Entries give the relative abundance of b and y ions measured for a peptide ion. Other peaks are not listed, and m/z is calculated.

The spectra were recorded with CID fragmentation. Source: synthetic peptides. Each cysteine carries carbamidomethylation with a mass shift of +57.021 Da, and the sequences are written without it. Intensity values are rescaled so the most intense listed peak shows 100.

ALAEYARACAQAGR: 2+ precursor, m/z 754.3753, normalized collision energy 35
232.140 <4> = y2+
256.166 <7> = b3+
303.178 <11> = y3+
367.174 <7> = y7++
385.208 <25> = b4+
388.208 <3> = b7++
423.727 <1> = b8++
431.236 <15> = y4+
445.225 <8> = y8++
480.743 <11> = y9++
502.273 <18> = y5+
539.261 <8> = b10++
548.271 <5> = b5+
562.275 <94> = y10++
603.290 <4> = b11++
619.309 <5> = b6+
626.796 <15> = y11++
638.809 <5> = b12++
662.304 <39> = y6+
662.315 <39> = y12++
667.320 <5> = b13++
718.857 <15> = y13++
733.341 <100> = y7+
775.410 <21> = b7+
846.447 <8> = b8+
889.442 <2> = y8+
960.479 <3> = y9+
1006.477 <13> = b9+
1077.515 <15> = b10+
1123.542 <3> = y10+
1205.573 <18> = b11+
1252.585 <1> = y11+
1276.610 <11> = b12+
1323.622 <1> = y12+
1333.632 <22> = b13+

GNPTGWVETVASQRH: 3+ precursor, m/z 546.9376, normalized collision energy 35
156.077 <1> = y1+
172.072 <6> = b2+
264.138 <1> = y4++
269.124 <1> = b3+
299.656 <1> = y5++
312.178 <1> = y2+
349.191 <1> = y6++
370.172 <2> = b4+
399.714 <2> = y7++
427.194 <1> = b5+
440.236 <1> = y3+
464.236 <1> = y8++
513.770 <7> = y9++
527.268 <5> = y4+
598.306 <2> = y5+
606.810 <10> = y10++
613.273 <1> = b6+
635.320 <27> = y11++
685.844 <9> = y12++
697.374 <1> = y6+
712.341 <3> = b7+
734.371 <100> = y13++
742.368 <2> = b14++
791.392 <1> = y14++
798.422 <1> = y7+
841.384 <1> = b8+
927.464 <1> = y8+
942.432 <1> = b9+
1026.533 <1> = y9+
1199.569 <1> = b12+
1269.633 <1> = y11+

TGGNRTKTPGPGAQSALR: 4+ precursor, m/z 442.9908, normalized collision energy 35
159.076 <4> = b2+
175.119 <7> = y1+
180.124 <1> = y3++
216.098 <1> = b3+
223.640 <5> = y4++
239.133 <1> = b7+++
243.625 <1> = b5++
288.203 <27> = y2+
294.148 <1> = b6++
323.188 <2> = y6++
324.174 <2> = b10+++
330.141 <1> = b4+
351.698 <1> = y7++
356.525 <11> = b11+++
358.196 <2> = b7++
359.240 <28> = y3+
375.532 <11> = b12+++
394.891 <1> = y12+++
399.211 <100> = b13+++
408.720 <5> = b8++
428.574 <3> = y13+++
446.272 <4> = y4+
457.246 <1> = b9++
470.908 <35> = b15+++
477.262 <2> = y10++
480.607 <1> = y14+++
485.757 <12> = b10++
486.242 <12> = b5+
494.587 <6> = b16+++
518.622 <1> = y15+++
527.786 <2> = y11++
532.281 <14> = b17+++
534.283 <1> = b11++
537.629 <6> = y16+++
556.636 <12> = y17+++
562.794 <17> = b12++
574.331 <19> = y5+
587.290 <1> = b6+
598.313 <44> = b13++
642.357 <1> = y13++
645.368 <1> = y6+
662.342 <11> = b14++
702.389 <2> = y7+
705.858 <4> = b15++
715.385 <1> = b7+
720.408 <1> = y14++
741.376 <2> = b16++
799.442 <1> = y8+
816.432 <1> = b8+
856.464 <1> = y9+
953.516 <1> = y10+

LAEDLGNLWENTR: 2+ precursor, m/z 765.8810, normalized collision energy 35
276.167 <4> = y2+
314.171 <3> = b3+
390.210 <22> = y3+
429.198 <12> = b4+
495.244 <1> = y8++
519.252 <52> = y4+
542.282 <20> = b5+
551.786 <1> = y9++
599.304 <9> = b6+
609.299 <1> = y10++
673.820 <21> = y11++
705.331 <100> = y5+
709.339 <7> = y12++
713.346 <9> = b7+
818.416 <30> = y6+
826.430 <30> = b8+
932.458 <25> = y7+
989.480 <89> = y8+
1012.510 <20> = b9+
1102.564 <18> = y9+
1141.552 <15> = b10+
1217.591 <16> = y10+
1255.595 <8> = b11+
1346.634 <4> = y11+
1356.643 <4> = b12+
1417.671 <1> = y12+

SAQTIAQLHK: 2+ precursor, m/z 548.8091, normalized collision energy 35
159.076 <2> = b2+
284.172 <11> = y2+
287.135 <7> = b3+
298.679 <1> = y5++
355.221 <4> = y6++
388.183 <14> = b4+
397.256 <13> = y3+
405.745 <1> = y7++
469.775 <45> = y8++
475.756 <1> = b9++
501.267 <11> = b5+
505.293 <9> = y9++
525.314 <23> = y4+
572.304 <4> = b6+
596.352 <100> = y5+
700.362 <3> = b7+
709.436 <36> = y6+
810.483 <60> = y7+
813.446 <7> = b8+
938.542 <8> = y8+
950.505 <25> = b9+
1009.579 <1> = y9+

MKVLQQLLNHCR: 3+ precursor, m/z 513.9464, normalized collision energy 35
168.078 <1> = y2++
175.119 <1> = y1+
236.608 <1> = y3++
236.651 <1> = b4++
260.143 <9> = b2+
293.629 <1> = y4++
300.681 <1> = b5++
335.150 <4> = y2+
350.171 <2> = y5++
359.211 <7> = b3+
364.710 <1> = b6++
421.252 <2> = b7++
470.743 <2> = y7++
472.209 <8> = y3+
472.295 <8> = b4+
477.794 <1> = b8++
534.772 <5> = y8++
534.815 <5> = b9++
586.251 <15> = y4+
591.314 <38> = y9++
600.354 <1> = b5+
603.345 <2> = b10++
640.848 <100> = y10++
683.360 <2> = b11++
699.336 <7> = y5+
704.896 <25> = y11++
728.412 <3> = b6+
812.420 <2> = y6+
841.496 <4> = b7+
940.478 <1> = y7+
954.581 <1> = b8+
1068.537 <1> = y8+
1068.623 <1> = b9+
1181.621 <1> = y9+

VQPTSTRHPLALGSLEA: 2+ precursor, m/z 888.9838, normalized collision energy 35
325.187 <1> = b3+
332.182 <1> = y3+
419.214 <1> = y4+
426.235 <1> = b4+
454.241 <1> = b8++
476.235 <2> = y5+
504.280 <1> = y10++
513.267 <1> = b5+
559.309 <2> = b10++
582.330 <1> = y11++
589.319 <6> = y6+
594.828 <9> = b11++
614.314 <1> = b6+
651.370 <14> = b12++
660.356 <5> = y7+
676.370 <1> = y13++
679.881 <13> = b13++
723.397 <12> = b14++
773.440 <2> = y8+
775.420 <100> = y15++
779.939 <24> = b15++
844.460 <65> = b16++
870.493 <32> = y9+
907.474 <21> = b8+
1004.527 <1> = b9+
1007.552 <6> = y10+
1117.611 <13> = b10+
1163.653 <3> = y11+
1188.648 <12> = b11+
1264.701 <3> = y12+
1301.732 <11> = b12+
1351.733 <3> = y13+
1358.754 <1> = b13+
1445.786 <1> = b14+
1452.781 <1> = y14+
1549.833 <18> = y15+
1558.870 <1> = b15+

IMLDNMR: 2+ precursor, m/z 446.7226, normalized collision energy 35
175.119 <1> = y1+
245.132 <29> = b2+
268.118 <1> = y4++
306.159 <1> = y2+
324.660 <2> = y5++
358.216 <4> = b3+
390.181 <4> = y6++
420.202 <4> = y3+
473.243 <2> = b4+
535.229 <11> = y4+
587.286 <1> = b5+
648.313 <100> = y5+
718.326 <1> = b6+
779.354 <8> = y6+

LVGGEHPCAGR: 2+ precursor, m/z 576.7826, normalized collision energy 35
175.119 <1> = y1+
213.160 <3> = b2+
232.140 <2> = y2+
270.181 <1> = b3+
297.156 <1> = b6++
303.178 <2> = y3+
327.203 <1> = b4+
345.682 <1> = b7++
349.164 <7> = y6++
413.685 <1> = y7++
425.697 <1> = b8++
442.196 <9> = y8++
456.245 <4> = b5+
461.216 <1> = b9++
463.208 <3> = y4+
470.706 <100> = y9++
520.241 <26> = y10++
560.261 <75> = y5+
593.304 <31> = b6+
690.357 <1> = b7+
697.320 <26> = y6+
826.362 <3> = y7+
850.388 <1> = b8+
883.384 <2> = y8+
921.425 <2> = b9+
940.405 <34> = y9+
978.446 <2> = b10+
1039.474 <1> = y10+

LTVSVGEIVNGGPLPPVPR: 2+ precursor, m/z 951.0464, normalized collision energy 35
272.172 <6> = y2+
314.207 <1> = b3+
371.240 <1> = y3+
401.239 <1> = b4+
445.266 <1> = y9++
468.293 <3> = y4+
500.308 <1> = b5+
502.288 <1> = y10++
557.329 <1> = b6+
565.346 <100> = y5+
678.430 <2> = y6+
686.372 <2> = b7+
701.396 <2> = y14++
775.482 <14> = y7+
799.456 <3> = b8+
832.504 <13> = y8+
889.525 <20> = y9+
894.504 <3> = y18++
898.524 <7> = b9+
1003.568 <16> = y10+
1012.567 <5> = b10+
1069.589 <5> = b11+
1102.637 <16> = y11+
1126.610 <5> = b12+
1215.721 <7> = y12+
1223.663 <1> = b13+
1336.747 <46> = b14+
1344.763 <3> = y13+
1401.785 <9> = y14+
1433.800 <1> = b15+
1500.853 <1> = y15+
1530.853 <1> = b16+
1629.921 <25> = b17+
1686.954 <1> = y17+
1726.974 <2> = b18+

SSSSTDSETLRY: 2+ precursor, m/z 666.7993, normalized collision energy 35
262.103 <2> = b3+
338.182 <40> = y2+
349.135 <3> = b4+
384.698 <1> = y6++
442.211 <1> = y7++
450.183 <4> = b5+
451.266 <19> = y3+
492.735 <4> = y8++
536.251 <3> = y9++
552.314 <44> = y4+
565.210 <13> = b6+
576.262 <100> = b11++
579.767 <29> = y10++
623.283 <4> = y11++
652.242 <3> = b7+
681.357 <18> = y5+
768.389 <39> = y6+
781.285 <8> = b8+
882.332 <5> = b9+
883.416 <44> = y7+
984.463 <28> = y8+
995.416 <11> = b10+
1071.495 <19> = y9+
1151.517 <11> = b11+
1158.527 <12> = y10+
1245.559 <1> = y11+

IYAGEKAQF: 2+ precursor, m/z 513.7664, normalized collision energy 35
166.086 <6> = y1+
247.142 <1> = y4++
277.155 <41> = b2+
294.145 <1> = y2+
331.679 <1> = b6++
348.192 <11> = b3+
365.182 <1> = y3+
367.198 <1> = b7++
375.693 <2> = y7++
405.213 <1> = b4+
431.227 <12> = b8++
457.224 <5> = y8++
493.277 <4> = y4+
534.256 <3> = b5+
622.320 <3> = y5+
662.351 <2> = b6+
679.341 <23> = y6+
733.388 <7> = b7+
750.378 <100> = y7+
861.446 <18> = b8+
913.441 <5> = y8+

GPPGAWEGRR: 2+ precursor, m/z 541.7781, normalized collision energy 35
155.081 <6> = b2+
175.119 <32> = y1+
252.134 <5> = b3+
309.156 <3> = b4+
331.220 <2> = y2+
352.185 <7> = y5++
380.193 <19> = b5+
388.242 <52> = y3+
416.215 <9> = y7++
464.741 <100> = y8++
513.267 <53> = y9++
517.284 <11> = y4+
566.272 <14> = b6+
695.315 <29> = b7+
703.363 <12> = y5+
752.336 <5> = b8+
774.401 <5> = y6+
831.422 <27> = y7+
908.437 <55> = b9+
928.475 <39> = y8+

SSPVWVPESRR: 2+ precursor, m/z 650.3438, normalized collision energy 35
175.071 <1> = b2+
175.119 <1> = y1+
272.124 <3> = b3+
322.677 <9> = y5++
331.220 <2> = y2+
371.193 <10> = b4+
372.212 <6> = y6++
418.252 <25> = y3+
465.251 <14> = y7++
514.785 <3> = y8++
547.295 <2> = y4+
557.272 <17> = b5+
563.288 <100> = b10++
563.312 <100> = y9++
606.828 <12> = y10++
644.347 <20> = y5+
656.340 <5> = b6+
743.416 <23> = y6+
753.393 <1> = b7+
882.436 <4> = b8+
929.495 <17> = y7+
969.468 <2> = b9+
1028.564 <3> = y8+
1125.569 <15> = b10+
1125.616 <15> = y9+
1212.648 <1> = y10+